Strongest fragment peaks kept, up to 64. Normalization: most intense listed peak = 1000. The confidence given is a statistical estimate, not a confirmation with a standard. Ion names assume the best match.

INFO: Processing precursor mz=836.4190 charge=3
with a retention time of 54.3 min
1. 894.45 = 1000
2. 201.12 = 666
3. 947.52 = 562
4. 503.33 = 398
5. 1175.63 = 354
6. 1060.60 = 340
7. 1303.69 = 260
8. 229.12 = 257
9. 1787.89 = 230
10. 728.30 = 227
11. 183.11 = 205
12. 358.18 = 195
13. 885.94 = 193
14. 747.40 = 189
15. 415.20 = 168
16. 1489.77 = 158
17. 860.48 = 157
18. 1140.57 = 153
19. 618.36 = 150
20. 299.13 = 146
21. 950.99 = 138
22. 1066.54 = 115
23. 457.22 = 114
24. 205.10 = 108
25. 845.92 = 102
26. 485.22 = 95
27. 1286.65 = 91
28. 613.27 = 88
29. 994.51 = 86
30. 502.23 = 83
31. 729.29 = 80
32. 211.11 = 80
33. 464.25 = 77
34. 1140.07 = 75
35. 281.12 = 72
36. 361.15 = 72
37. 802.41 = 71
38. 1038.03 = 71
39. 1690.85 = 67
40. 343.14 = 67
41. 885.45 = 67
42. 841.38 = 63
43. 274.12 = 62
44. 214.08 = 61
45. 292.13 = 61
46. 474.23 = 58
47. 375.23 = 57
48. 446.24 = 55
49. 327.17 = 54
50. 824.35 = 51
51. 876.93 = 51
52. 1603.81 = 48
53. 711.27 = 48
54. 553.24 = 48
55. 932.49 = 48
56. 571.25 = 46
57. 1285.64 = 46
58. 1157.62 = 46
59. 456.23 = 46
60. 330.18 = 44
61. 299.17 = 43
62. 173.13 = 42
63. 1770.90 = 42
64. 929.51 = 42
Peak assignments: 503.33 (y4), 618.36 (y5), 747.40 (y6), 860.48 (y7), 947.52 (y8), 1060.60 (y9), 1175.63 (y10), 1303.69 (y11), 1489.77 (y12), 1603.81 (y13), 802.41 (y13^2+), 1690.85 (y14), 845.92 (y14^2+), 1787.89 (y15), 894.45 (y15^2+), 950.99 (y16^2+), 994.51 (y17^2+), 1038.03 (y18^2+), 1066.54 (y19^2+), 1140.07 (y20^2+), 229.12 (b2), 929.51 (y8-H2O), 1157.62 (y10-H2O), 1286.65 (y11-NH3), 885.45 (y15-H2O^2+), 885.94 (y15-NH3^2+), 211.11 (b2-H2O), 358.18 (b3-H2O), 415.20 (b4-H2O), 502.23 (b5-H2O), 201.12 (a2), 205.10 (internal FG), 274.12 (internal FGS-H2O), 281.12 (internal PSN-H2O), 292.13 (internal FGS), 299.13 (internal PSN), 485.22 (internal PSNW), 613.27 (internal PSNWQ), 728.30 (internal PSNWQD), 1140.57 (y20^2+ M+1)
Top candidate: EVFGSSLPSNWQDISLEDSRLK (prob. 99%)
Mods: none
Formula: C110H171N29O38
Explained intensity: 83%
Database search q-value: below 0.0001
Taxon: Homo sapiens
Neutral mass: 2506.235 Da

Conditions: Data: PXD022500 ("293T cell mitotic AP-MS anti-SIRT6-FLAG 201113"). The sample comes from Homo sapiens. Experimental condition: strain: HEK293T; material: cells; treatment: paclitaxel (mitotic arrest); time: mitosis; medium: DMEM with 10% fetal bovine serum; extract: anti-FLAG immunoprecipitation, in-gel digest. Proteins were cut into peptides with trypsin. Spectra from Q Exactive HF, fragmentation method HCD.